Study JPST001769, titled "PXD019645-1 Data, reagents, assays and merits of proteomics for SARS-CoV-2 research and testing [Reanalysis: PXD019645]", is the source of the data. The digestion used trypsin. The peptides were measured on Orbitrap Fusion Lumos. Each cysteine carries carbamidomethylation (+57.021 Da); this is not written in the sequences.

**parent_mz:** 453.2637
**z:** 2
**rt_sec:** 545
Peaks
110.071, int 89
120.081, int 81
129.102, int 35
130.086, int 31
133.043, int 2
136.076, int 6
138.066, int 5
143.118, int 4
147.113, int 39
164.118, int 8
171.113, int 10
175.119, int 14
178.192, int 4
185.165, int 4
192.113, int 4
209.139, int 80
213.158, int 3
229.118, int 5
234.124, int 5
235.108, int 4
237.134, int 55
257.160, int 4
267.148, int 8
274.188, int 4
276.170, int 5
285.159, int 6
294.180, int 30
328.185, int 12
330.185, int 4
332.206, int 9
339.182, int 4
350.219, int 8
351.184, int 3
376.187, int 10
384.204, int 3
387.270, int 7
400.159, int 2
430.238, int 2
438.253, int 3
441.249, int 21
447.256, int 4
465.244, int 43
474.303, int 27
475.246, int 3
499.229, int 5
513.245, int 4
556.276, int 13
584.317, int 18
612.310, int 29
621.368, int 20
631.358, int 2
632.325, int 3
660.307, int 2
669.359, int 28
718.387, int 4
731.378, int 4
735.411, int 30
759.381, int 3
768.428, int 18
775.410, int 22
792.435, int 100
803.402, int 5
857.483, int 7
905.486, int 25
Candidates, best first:
- IGNFSIVR | confident, 99%
Mods: none
Formula: C41H68N12O11
Monoisotopic mass: 904.5131 Da
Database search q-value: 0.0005
Observed mass: 904.513 Da
Order taken from the database: none
Identified fragments:
120.081: imm F
143.118: a2
171.113: b2
175.119: y1
257.160: a3
267.148: b3-18
274.188: y2
285.159: b3
387.270: y3
447.256: internal FSIV
474.303: y4
621.368: y5
718.387: y6-17
735.411: y6
775.410: y7-17
792.435: y7
Further peaks fit a co-eluting peptide: HVIDFFK, charge 2, m/z 453.25; its peaks: y1 147.113, b2 237.134, y2 294.180, b3 350.219, y3 441.249, b4 465.244, y4 556.276, b5 612.310, y5 669.359, b6 759.381, y6 768.428